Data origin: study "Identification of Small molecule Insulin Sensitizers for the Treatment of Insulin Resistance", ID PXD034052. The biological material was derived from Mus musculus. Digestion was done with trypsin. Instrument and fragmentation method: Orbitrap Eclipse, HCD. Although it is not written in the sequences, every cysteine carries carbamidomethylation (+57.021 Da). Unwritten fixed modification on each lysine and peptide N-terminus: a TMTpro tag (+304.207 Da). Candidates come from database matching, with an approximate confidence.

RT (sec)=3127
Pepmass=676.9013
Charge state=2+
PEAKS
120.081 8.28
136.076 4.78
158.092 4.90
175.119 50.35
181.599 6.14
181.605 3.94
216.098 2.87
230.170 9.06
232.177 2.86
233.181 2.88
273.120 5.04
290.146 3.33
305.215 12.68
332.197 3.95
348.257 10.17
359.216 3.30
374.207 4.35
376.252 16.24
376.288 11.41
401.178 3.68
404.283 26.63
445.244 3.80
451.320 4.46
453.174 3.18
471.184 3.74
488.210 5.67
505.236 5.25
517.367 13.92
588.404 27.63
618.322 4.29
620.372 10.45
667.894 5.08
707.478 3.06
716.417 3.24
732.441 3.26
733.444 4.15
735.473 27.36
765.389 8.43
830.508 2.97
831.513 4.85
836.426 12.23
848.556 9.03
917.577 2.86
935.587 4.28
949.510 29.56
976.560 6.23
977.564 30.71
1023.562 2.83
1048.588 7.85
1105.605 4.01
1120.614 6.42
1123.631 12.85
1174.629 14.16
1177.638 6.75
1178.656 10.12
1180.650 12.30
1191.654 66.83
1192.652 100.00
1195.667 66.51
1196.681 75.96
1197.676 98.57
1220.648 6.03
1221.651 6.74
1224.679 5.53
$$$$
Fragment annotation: 175.119 y1 +R | 290.146 y2 +D | 505.236 y4 +SQ | 618.322 y5 +L | 765.389 y6 +F | 836.426 y7 +A | 949.510 y8 +L | 404.283 b1 +V | 517.367 b2 +L | 588.404 b3 +A | 735.473 b4 +F | 848.556 b5 +L | 935.587 b6 +S | 158.092 y1-NH3 | 273.120 y2-NH3 | 401.178 y3-NH3 | 488.210 y4-NH3 | 917.577 b6-H2O | 376.288 a1 | 707.478 a4 | 667.894 parent-H2O(2+) | 332.197 int. LAF | 120.081 immonium F | 305.215 intact tag
Matches:
#1 VLAFLSQDR (prob. 0.90)
Chemical formula: C55[13C]7H102N14[15N]2O17; Monoisotopic mass: 1351.7784 Da; Error: +7.1 ppm; Share of listed intensity explained: 31%; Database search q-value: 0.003; Measured neutral mass: 1351.788 Da; Peptide ends: one end was not made by the enzyme